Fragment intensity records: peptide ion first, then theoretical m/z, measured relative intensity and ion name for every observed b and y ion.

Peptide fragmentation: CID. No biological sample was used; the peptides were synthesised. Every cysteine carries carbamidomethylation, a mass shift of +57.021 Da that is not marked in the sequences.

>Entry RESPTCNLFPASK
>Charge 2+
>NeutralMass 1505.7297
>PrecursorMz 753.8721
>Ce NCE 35
1105.510   100 [b9]
402.235   45 [y4]
958.441   22 [b8]
1273.599   10 [b11]
549.303   9 [y5]
845.357   7 [b7]
479.724   6 [b8(2+)]
234.145   5 [y2]
731.314   5 [b6]
1360.631   5 [b12]
553.258   3 [b9(2+)]
305.182   2 [y3]
373.183   2 [b3]
571.283   2 [b5]
601.785   2 [b10(2+)]
662.387   2 [y6]
776.430   2 [y7]
1134.561   2 [y10]
1221.593   2 [y11]
286.151   1 [b2]
366.161   1 [b6(2+)]
637.303   1 [b11(2+)]
//

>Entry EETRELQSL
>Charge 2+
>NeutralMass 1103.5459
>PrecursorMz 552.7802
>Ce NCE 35
886.427   100 [b7]
487.233   93 [b8(2+)]
219.134   91 [y2]
488.259   73 [y8(2+)]
758.368   40 [b6]
347.193   36 [y3]
846.468   16 [y7]
443.717   15 [b7(2+)]
460.277   13 [y4]
516.241   13 [b4]
589.319   7 [y5]
745.420   7 [y6]
259.092   5 [b2]
973.458   5 [b8]
379.688   4 [b6(2+)]
423.738   4 [y7(2+)]
645.284   4 [b5]
//

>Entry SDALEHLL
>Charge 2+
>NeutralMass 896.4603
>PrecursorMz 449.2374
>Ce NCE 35
511.287   100 [y4]
695.409   100 [y6]
624.372   52 [y5]
274.103   48 [b3]
203.066   45 [b2]
387.187   29 [b4]
382.245   23 [y3]
766.373   22 [b7]
383.690   17 [b7(2+)]
348.208   13 [y6(2+)]
653.289   13 [b6]
516.230   9 [b5]
245.186   6 [y2]
405.721   5 [y7(2+)]
132.102   4 [y1]
256.147   3 [y4(2+)]
810.436   3 [y7]
312.689   2 [y5(2+)]
327.148   2 [b6(2+)]
//

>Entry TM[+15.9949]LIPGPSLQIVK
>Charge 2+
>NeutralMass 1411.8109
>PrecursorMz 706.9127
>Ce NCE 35
938.567   100 [y9]
475.258   40 [b4]
362.174   26 [b3]
249.090   7 [b2]
1051.651   3 [y10]
1164.735   3 [y11]
572.311   2 [b5]
344.224   1 [y6(2+)]
841.514   1 [y8]
//

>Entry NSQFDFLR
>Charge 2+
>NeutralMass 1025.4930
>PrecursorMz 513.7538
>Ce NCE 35
697.367   100 [y5]
825.425   53 [y6]
550.298   33 [y4]
456.732   28 [y7(2+)]
330.141   21 [b3]
435.271   19 [y3]
413.216   18 [y6(2+)]
202.082   14 [b2]
477.209   14 [b4]
288.203   10 [y2]
592.236   9 [b5]
175.119   8 [y1]
852.389   6 [b7]
739.305   3 [b6]
912.457   2 [y7]
//

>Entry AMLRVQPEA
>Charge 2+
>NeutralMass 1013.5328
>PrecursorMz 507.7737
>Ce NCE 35
571.338   100 [b5]
444.209   93 [y4]
812.462   32 [y7]
472.270   31 [b4]
543.277   22 [y5]
699.397   16 [b6]
406.735   12 [y7(2+)]
203.085   10 [b2]
316.169   4 [b3]
463.250   4 [b8(2+)]
219.098   2 [y2]
398.729   2 [b7(2+)]
//

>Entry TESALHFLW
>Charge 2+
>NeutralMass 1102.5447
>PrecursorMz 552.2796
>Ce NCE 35
899.462   100 [b8]
873.462   48 [y7]
205.097   34 [y1]
231.098   18 [b2]
786.378   12 [b7]
450.235   7 [b8(2+)]
602.309   7 [y4]
318.181   6 [y2]
639.310   6 [b6]
715.393   5 [y5]
465.250   4 [y3]
502.251   3 [b5]
389.167   1 [b4]
//

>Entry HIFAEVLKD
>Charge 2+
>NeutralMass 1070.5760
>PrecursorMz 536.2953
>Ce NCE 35
821.440   100 [y7]
810.451   82 [b7]
251.150   44 [b2]
697.367   34 [b6]
262.140   18 [y2]
934.524   16 [y8]
598.298   13 [b5]
469.256   11 [b4]
674.372   11 [y6]
474.292   9 [y4]
375.224   8 [y3]
398.219   5 [b3]
467.766   2 [y8(2+)]
603.335   2 [y5]
//

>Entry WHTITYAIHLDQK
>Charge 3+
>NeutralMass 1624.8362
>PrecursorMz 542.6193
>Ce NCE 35
676.343   100 [b11(2+)]
651.856   58 [y11(2+)]
324.146   28 [b2]
275.171   22 [y2]
640.341   11 [y5]
720.386   11 [y12(2+)]
601.332   8 [y10(2+)]
503.282   7 [y4]
740.373   7 [b12(2+)]
320.674   5 [y5(2+)]
986.509   4 [b8]
390.198   3 [y3]
425.193   3 [b3]
494.267   3 [y8(2+)]
562.288   3 [b9(2+)]
753.425   3 [y6]
873.425   3 [b7]
987.526   3 [y8]
377.216   2 [y6(2+)]
412.735   2 [y7(2+)]
493.758   2 [b8(2+)]
618.830   2 [b10(2+)]
824.462   2 [y7]
1088.573   2 [y9]
195.603   1 [y3(2+)]
437.216   1 [b7(2+)]
//

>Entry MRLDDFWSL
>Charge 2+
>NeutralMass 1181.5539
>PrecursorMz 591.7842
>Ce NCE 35
526.237   100 [b8(2+)]
964.435   96 [b7]
526.264   36 [y8(2+)]
219.134   35 [y2]
778.355   26 [b6]
1051.521   18 [y8]
405.213   13 [y3]
631.287   10 [b5]
482.721   9 [b7(2+)]
552.282   7 [y4]
516.260   5 [b4]
895.420   5 [y7]
288.149   3 [b2]
401.233   3 [b3]
667.309   2 [y5]
//

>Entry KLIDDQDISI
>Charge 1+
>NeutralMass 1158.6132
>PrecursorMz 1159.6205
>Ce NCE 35
941.494   100 [b8]
828.410   51 [b7]
1028.526   42 [b9]
585.324   23 [b5]
470.297   14 [b4]
713.383   12 [b6]
355.270   3 [b3]
918.441   2 [y8]
1031.526   1 [y9]
//

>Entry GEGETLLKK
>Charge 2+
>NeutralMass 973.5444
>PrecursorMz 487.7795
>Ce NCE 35
394.747   100 [y7(2+)]
788.488   53 [y7]
602.424   28 [y5]
187.071   21 [b2]
459.269   13 [y8(2+)]
700.351   12 [b7]
388.292   10 [y3]
373.135   9 [b4]
731.466   9 [y6]
244.093   8 [b3]
501.376   8 [y4]
275.208   7 [y2]
147.113   6 [y1]
828.446   6 [b8]
414.727   5 [b8(2+)]
587.267   4 [b6]
301.715   3 [y5(2+)]
474.183   3 [b5]
366.237   2 [y6(2+)]
//

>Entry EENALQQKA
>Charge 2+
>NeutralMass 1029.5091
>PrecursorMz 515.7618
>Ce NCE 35
474.267   100 [y4]
587.351   64 [y5]
346.208   46 [y3]
471.238   31 [b8(2+)]
218.150   26 [y2]
772.431   26 [y7]
658.388   22 [y6]
386.719   17 [y7(2+)]
557.257   14 [b5]
813.374   12 [b7]
685.315   10 [b6]
259.092   7 [b2]
444.173   7 [b4]
901.474   7 [y8]
373.135   6 [b3]
329.698   3 [y6(2+)]
451.241   3 [y8(2+)]
//

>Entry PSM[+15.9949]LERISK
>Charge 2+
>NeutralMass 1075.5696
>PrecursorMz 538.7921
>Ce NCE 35
490.266   100 [y8(2+)]
503.330   77 [y4]
745.457   64 [y6]
843.439   64 [b7]
446.750   59 [y7(2+)]
930.471   59 [b8]
632.373   45 [y5]
465.739   41 [b8(2+)]
892.492   36 [y7]
234.145   27 [y2]
574.254   27 [b5]
979.524   27 [y8]
422.223   23 [b7(2+)]
332.127   18 [b3]
730.355   18 [b6]
185.092   14 [b2]
445.212   14 [b4]
347.229   9 [y3]
365.681   9 [b6(2+)]
//